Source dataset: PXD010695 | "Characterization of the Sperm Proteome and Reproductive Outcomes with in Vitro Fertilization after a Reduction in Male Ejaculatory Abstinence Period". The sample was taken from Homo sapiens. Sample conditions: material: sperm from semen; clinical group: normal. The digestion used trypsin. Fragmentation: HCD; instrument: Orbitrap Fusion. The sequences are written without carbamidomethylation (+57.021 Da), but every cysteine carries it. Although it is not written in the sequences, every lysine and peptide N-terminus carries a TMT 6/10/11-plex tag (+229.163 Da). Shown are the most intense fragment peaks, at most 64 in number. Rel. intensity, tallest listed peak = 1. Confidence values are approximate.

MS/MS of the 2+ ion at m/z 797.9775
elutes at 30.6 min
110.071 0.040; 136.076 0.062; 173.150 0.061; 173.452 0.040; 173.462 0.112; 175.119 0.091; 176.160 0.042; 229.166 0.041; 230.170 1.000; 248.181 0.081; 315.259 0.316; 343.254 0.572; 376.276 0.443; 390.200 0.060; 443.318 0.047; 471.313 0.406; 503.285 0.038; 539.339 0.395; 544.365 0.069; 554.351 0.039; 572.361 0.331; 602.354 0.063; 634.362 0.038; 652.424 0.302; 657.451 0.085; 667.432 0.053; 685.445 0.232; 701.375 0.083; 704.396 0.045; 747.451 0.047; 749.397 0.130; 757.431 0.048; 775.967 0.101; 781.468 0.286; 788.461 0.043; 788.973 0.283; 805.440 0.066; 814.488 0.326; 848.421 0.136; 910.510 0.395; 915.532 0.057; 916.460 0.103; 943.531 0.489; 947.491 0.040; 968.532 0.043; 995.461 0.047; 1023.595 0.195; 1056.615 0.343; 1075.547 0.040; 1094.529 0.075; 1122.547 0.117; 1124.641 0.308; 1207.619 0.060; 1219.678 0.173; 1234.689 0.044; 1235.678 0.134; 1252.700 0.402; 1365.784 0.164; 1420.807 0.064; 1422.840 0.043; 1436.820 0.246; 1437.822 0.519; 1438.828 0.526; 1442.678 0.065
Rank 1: IQTIEELYK
Assignment confidence: near certain, 99%
Monoisotopic mass: 1593.9384 Da
Mass error: +1.3 ppm
Matched intensity: 69%
Cleavages seen: 8 of 8
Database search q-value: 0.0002
Protein: Dynein axonemal heavy chain 17 (DNAH17, Q9UFH2)
Species: Homo sapiens
Observed mass: 1593.940 Da
Order taken from the database: none
Identified fragments: 230.17 tag ion; 343.25 b(1); 943.53 b(6); 376.28 y(1); 471.31 b(2); 1252.70 y(8); 539.34 y(2); 910.51 y(5); 1056.62 b(7); 572.36 b(3); 814.49 b(5); 315.26 a(1); 1124.64 y(7); 652.42 y(3); 781.47 y(4); 788.97 parent-H2O^2; 685.45 b(4); 1023.60 y(6); 1219.68 b(8); 1235.68 y(8)-NH3; 657.45 a(4); 544.37 a(3); 136.08 imm Y; 915.53 a(6); 667.43 b(4)-H2O; 443.32 a(2); 1234.69 y(8)-H2O; 554.35 b(3)-H2O
Probable co-eluting peptide: CLVMDVQAFER (2+, m/z 798.91): 175.12 y(1); 503.29 b(2); 602.35 b(3); 749.40 y(6); 848.42 b(5); 947.49 b(6); 995.46 y(8); 1075.55 b(7); 1094.53 y(9); 1207.62 y(10)